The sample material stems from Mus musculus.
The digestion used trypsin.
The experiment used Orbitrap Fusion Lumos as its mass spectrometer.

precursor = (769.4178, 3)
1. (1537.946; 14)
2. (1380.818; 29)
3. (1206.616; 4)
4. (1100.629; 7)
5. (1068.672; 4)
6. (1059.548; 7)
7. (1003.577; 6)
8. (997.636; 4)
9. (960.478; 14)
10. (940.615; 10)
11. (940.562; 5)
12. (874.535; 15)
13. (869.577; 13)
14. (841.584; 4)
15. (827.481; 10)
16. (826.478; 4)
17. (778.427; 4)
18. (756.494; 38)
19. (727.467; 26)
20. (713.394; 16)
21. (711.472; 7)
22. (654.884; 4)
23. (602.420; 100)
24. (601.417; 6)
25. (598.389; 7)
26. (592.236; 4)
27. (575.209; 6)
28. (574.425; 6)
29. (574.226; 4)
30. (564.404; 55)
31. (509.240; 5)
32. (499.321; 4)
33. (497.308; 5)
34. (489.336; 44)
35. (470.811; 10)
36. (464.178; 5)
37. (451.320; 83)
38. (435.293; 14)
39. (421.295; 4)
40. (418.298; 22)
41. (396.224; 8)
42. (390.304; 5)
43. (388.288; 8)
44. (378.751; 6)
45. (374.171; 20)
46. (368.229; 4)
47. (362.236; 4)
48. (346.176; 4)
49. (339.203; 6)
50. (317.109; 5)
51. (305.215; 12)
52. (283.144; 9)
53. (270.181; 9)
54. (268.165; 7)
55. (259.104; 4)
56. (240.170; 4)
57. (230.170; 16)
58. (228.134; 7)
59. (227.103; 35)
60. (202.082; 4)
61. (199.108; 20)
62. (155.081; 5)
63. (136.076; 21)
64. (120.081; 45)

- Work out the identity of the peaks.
  y1+ +K(+304.21) (451.320), y2+ +L (564.404), y3+ +Y (727.467), y4+ +F (874.535), y5+ +E (1003.577), y6+ +P (1100.629), b3+ +IGV (270.181), b5+ +VQ (497.308), b9+ (960.478), b10+ +V (1059.548), b11+ +F (1206.616), b7-H2O+ (713.394), internal SND (317.109), internal FPE (374.171), internal FSND (464.178), imm(F) (120.081), imm(Y) (136.076), tag ion (305.215)

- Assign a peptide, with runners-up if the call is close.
  IGVVQFSNDVFPEFYLK(+304.21)
Match confidence: 0.99
Next best: none found

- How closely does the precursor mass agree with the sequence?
  m/z calculated: 769.4179. Resulting error: -0.1 ppm.